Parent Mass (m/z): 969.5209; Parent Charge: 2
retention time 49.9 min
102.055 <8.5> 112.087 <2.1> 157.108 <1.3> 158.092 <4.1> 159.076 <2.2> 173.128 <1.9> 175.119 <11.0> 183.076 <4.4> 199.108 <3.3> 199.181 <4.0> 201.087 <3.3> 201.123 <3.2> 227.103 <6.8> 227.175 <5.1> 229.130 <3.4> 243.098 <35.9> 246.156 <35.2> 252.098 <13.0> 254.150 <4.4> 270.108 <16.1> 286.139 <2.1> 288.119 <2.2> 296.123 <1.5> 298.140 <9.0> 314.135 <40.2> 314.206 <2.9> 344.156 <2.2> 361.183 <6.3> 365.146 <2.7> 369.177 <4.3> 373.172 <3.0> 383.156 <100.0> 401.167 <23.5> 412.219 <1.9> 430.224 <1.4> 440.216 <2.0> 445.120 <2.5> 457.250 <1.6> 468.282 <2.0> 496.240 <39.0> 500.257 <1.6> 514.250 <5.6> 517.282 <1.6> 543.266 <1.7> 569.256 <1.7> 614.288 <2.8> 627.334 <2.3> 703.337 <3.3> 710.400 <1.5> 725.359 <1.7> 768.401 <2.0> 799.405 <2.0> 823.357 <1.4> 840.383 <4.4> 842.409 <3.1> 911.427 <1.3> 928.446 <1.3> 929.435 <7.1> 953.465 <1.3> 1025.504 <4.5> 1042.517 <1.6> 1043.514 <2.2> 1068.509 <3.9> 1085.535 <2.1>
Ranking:
- [+42.0106]-AEASLLLLPEAAAERDAR (confidence 99%)
Measured neutral mass: 1937.027 Da
Residues whose order the peaks leave open: A1-E2, P9-E14
Peaks accounted for: y1 at 175.119; y2 at 246.156; y3 at 361.183; y4 at 517.282; y10 at 1085.535; y10++ at 543.266; b2 at 243.098; b3 at 314.135; b4 at 401.167; b5 at 514.250; b6 at 627.334; y1-H2O at 157.108; y1-NH3 at 158.092; y2-NH3 at 229.130; y3-NH3 at 344.156; y4-NH3 at 500.257; y8-NH3 at 842.409; y10-NH3 at 1068.509; b3-H2O at 296.123; b4-H2O at 383.156; b5-H2O at 496.240; a3 at 286.139; a4 at 373.172; int(AS) at 159.076; int(SL-CO) at 173.128; int(EA-H2O) at 183.076; int(PE-CO) at 199.108; int(LL-CO) at 199.181; int(EA) at 201.087; int(SL) at 201.123; int(PE) at 227.103; int(LL) at 227.175; int(EAS-H2O) at 270.108; int(EAS) at 288.119; int(PEA) at 298.140; int(SLL) at 314.206; int(PEAA) at 369.177; int(PEAAA) at 440.216; int(PEAAAE) at 569.256; imm. E at 102.055; imm. R-NH3 at 112.087

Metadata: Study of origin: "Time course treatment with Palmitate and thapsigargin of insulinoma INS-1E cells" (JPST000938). organism=Rattus rattus. Recorded for this sample: material: INS-1E insulinoma cells; strain: INS-1E. Enzyme: trypsin. Peptides were fragmented with HCD and the spectra were recorded on LTQ Orbitrap Velos.